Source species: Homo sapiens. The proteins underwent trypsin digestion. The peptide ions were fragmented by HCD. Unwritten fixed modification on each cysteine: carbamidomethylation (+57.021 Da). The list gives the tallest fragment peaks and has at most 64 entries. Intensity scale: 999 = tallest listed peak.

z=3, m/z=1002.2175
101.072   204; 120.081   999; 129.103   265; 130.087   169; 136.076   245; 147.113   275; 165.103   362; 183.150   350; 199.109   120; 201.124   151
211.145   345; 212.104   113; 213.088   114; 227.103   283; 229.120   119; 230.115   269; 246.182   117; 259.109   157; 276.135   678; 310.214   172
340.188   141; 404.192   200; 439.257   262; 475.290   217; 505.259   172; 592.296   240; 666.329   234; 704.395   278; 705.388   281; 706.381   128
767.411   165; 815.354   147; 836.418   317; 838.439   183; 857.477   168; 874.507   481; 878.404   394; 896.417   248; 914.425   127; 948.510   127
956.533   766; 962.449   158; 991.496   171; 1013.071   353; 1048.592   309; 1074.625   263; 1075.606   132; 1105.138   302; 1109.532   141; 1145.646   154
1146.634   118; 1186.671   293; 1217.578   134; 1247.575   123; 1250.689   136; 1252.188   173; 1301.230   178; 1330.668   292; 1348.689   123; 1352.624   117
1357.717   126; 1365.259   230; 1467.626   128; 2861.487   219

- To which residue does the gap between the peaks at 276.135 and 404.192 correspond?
  The gap comes to 128.057. The residue that fits is glutamine (Q), residue mass 128.059.

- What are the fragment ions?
  imm. Q 101.07
imm. F 120.08
y1-H2O+ 129.10
y1-NH3+ 130.09
imm. Y 136.08
y1+ 147.11
LP-CO internal 183.15
PE-CO internal 199.11
SL internal 201.12
LP internal 211.15
QT-H2O internal 212.10
PE internal 227.10
QT internal 230.12
y2+ 246.18
b2-NH3+ 259.11
b2+ 276.14
LPE internal 340.19
b3+ 404.19
y4+ 475.29
y6+ 704.40
b14++ 838.44
y8-NH3+ 857.48
y8+ 874.51
y18++ 956.53
y19++ 1013.07
y20++ 1048.59
y10+ 1074.63
y21++ 1105.14
y11+ 1145.65
y22++ 1186.67
y23++ 1250.69
y24++ 1301.23
y25++ 1365.26

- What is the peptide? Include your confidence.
  FQQTQYLALPERAELAASLGLTQTQVK (firm, 99%)

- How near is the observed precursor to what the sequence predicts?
  m/z calculated: 1002.2083. Resulting error: +9.2 ppm.

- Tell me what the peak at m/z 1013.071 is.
  m/z 1013.071 is assigned as y19++, that is, the last 19 residues (LPERAELAASLGLTQTQVK), charge 2+.

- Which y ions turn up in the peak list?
  y1, y2, y4, y6, y8, y10, y11, y18, y19, y20, y21, y22, y23, y24 and y25.

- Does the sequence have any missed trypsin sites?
  1 left uncut: after R12.